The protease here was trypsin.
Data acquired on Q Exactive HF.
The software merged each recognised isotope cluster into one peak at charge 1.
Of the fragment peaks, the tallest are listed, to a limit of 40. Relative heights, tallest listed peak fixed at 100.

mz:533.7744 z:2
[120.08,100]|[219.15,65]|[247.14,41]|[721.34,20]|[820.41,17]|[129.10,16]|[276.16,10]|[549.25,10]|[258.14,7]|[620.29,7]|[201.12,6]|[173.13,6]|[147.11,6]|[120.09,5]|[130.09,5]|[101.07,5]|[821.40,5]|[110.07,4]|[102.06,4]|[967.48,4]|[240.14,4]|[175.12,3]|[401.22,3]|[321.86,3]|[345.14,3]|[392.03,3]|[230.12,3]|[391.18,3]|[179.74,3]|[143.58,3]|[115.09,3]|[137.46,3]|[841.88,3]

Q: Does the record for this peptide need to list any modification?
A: None.

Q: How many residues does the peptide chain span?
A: Length: 10 residues.

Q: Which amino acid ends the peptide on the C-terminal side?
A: That is lysine (K).

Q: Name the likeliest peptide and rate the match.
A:
#1 VFVTAGTDEK [very high, 99%]

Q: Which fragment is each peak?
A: 102.06 (imm E); 120.08 (imm F); 129.10 (y1-H2O); 130.09 (y1-NH3); 147.11 (y1); 173.13 (int VT-CO); 201.12 (int VT); 219.15 (a2); 247.14 (b2); 258.14 (y2-H2O); 276.16 (y2); 345.14 (int AGTD); 391.18 (y3); 549.25 (y5); 620.29 (y6); 721.34 (y7); 820.41 (y8); 967.48 (y9)

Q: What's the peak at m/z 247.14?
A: The m/z 247.14 peak is b2, meaning the first 2 residues (VF), charge 1+.

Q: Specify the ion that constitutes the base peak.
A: You are looking at imm F at m/z 120.08, which corresponds to the immonium ion of phenylalanine.

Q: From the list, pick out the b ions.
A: b2.